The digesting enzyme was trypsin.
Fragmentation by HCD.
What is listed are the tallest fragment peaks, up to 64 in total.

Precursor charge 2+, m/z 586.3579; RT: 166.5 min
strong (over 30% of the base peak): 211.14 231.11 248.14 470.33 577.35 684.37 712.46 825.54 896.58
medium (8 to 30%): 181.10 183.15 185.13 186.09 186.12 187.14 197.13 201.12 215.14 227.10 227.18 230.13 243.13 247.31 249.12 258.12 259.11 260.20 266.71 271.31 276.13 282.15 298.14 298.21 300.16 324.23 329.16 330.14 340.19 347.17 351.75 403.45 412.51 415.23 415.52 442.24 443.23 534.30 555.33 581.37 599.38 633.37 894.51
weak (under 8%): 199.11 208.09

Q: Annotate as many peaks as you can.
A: y2 at 260.20, y4 at 470.33, y5 at 599.38, y6 at 712.46, y7 at 825.54, y8 at 896.58, b2 at 276.13, b3 at 347.17, y5-H2O at 581.37, b2-H2O at 258.12, b2-NH3 at 259.11, b3-H2O at 329.16, b3-NH3 at 330.14, b4-H2O at 442.24, b4-NH3 at 443.23, b5-H2O at 555.33, b6-H2O at 684.37, b8-H2O at 894.51, a2 at 248.14, p-H2O++ at 577.35, internal PL-CO at 183.15, internal AL at 185.13, internal EP-CO at 199.11, internal PL at 211.14, internal LE-CO at 215.14, internal EP at 227.10, internal LL at 227.18, internal LE at 243.13, internal ALL at 298.21, internal PLL at 324.23, internal LEP at 340.19

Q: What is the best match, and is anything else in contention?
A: QFALLEPLLK
Confidence: firm

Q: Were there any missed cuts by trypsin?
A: No, none.